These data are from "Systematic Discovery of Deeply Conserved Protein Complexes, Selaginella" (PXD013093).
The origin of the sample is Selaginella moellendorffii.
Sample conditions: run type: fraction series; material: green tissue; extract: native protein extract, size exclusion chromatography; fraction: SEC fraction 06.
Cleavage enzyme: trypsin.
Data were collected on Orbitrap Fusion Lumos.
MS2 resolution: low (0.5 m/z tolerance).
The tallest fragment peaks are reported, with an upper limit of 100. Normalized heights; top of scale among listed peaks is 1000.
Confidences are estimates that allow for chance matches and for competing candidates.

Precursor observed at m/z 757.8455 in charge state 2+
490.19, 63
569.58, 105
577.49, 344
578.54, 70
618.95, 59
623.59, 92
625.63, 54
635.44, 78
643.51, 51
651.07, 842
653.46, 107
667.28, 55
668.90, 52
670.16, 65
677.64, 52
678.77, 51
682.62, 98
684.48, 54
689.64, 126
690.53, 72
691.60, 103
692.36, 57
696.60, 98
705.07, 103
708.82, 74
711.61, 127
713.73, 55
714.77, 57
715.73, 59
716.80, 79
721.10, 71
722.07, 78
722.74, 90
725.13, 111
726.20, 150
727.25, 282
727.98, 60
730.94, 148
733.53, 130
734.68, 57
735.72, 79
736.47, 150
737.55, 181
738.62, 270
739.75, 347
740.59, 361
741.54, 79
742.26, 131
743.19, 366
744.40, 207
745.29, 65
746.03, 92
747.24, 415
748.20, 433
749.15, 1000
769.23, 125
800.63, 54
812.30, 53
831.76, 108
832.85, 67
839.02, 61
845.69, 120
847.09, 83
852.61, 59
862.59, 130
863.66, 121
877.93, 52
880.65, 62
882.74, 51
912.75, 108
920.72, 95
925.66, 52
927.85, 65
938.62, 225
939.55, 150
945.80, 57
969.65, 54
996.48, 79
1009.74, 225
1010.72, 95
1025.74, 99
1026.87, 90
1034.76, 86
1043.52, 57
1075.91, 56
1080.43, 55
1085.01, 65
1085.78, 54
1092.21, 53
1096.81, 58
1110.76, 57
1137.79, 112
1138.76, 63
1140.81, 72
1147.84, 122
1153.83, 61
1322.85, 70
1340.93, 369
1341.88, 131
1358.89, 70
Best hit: DVYQM(ox)DGISDTVR (prob. 0.99)
Formula: C62H99N17O25S
Mass error: +3.0 ppm
Explained intensity: 37%
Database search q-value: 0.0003
Precursor neutral mass: 1513.676 Da
Residues the ladder does not order: D1-V2, G7-I8, T11-V12
Fragment ions: 749.15 -> precursor-H2O(2+) | 651.07 -> y11(2+) | 747.24 -> y7 | 1340.93 -> b12 | 577.49 -> y5 | 1009.74 -> y9 | 938.62 -> b8 | 939.55 -> b8 iso1 | 1341.88 -> b12 iso1 | 862.59 -> y8 | 1137.79 -> y10 | 653.46 -> b5 | 569.58 -> y10(2+) | 1025.74 -> b9 | 1010.72 -> y9 iso1 | 635.44 -> b5-H2O | 1140.81 -> b10 | 578.54 -> y5 iso1 | 1322.85 -> b12-H2O | 1138.76 -> y10 iso1